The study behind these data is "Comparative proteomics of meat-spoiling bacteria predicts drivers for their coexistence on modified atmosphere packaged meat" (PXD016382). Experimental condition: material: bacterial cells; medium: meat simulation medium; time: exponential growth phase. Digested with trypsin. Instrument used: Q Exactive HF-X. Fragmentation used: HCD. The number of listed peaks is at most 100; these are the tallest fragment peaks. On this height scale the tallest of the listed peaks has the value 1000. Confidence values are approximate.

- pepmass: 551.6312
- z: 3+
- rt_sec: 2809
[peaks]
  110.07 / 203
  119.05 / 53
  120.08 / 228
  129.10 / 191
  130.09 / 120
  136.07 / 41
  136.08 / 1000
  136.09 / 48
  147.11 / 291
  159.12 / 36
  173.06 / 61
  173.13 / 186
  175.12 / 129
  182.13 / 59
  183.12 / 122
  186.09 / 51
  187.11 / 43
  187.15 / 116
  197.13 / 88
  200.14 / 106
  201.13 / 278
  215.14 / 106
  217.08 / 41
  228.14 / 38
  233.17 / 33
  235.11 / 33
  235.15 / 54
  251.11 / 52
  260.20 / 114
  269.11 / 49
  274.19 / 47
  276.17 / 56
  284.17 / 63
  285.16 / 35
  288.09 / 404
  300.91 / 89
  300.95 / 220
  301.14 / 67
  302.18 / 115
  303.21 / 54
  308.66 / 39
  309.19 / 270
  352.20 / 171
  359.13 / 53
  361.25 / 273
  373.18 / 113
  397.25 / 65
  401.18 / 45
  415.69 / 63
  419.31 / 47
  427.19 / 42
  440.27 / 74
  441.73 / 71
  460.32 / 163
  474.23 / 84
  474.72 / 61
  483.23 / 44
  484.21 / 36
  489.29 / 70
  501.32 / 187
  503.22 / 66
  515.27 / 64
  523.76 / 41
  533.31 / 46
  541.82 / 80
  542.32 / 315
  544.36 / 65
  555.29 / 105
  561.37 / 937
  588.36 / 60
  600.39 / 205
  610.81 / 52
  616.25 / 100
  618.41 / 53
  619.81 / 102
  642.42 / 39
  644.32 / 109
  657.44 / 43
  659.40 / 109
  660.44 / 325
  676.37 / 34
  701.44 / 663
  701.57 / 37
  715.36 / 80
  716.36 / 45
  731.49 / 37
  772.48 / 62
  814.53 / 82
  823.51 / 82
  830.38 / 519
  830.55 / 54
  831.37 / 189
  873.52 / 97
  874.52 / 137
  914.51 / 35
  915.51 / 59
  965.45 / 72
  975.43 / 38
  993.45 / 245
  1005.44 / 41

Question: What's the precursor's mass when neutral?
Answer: Computed: 1651.872 Da. Method: (m/z − 1.00728) × 3.

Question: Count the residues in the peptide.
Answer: The peptide is 14 residues long.

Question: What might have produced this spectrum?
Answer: TLHYEADYVTVTLK
Posterior probability: 0.99

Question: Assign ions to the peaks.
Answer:
- y1, 147.11
- y2, 260.20
- y3, 361.25
- y4, 460.32
- y5, 561.37
- y6, 660.44
- y7, 823.51
- b2, 215.14
- b3, 352.20
- b4, 515.27
- b5, 644.32
- b7, 830.38
- b7++, 415.69
- b8, 993.45
- y1-H2O, 129.10
- y1-NH3, 130.09
- y6-H2O, 642.42
- b2-H2O, 197.13
- b8-H2O, 975.43
- a2, 187.15
- a8, 965.45
- internal-TVT-H2O, 284.17
- internal-TVT, 302.18
- imm H, 110.07
- imm Y, 136.08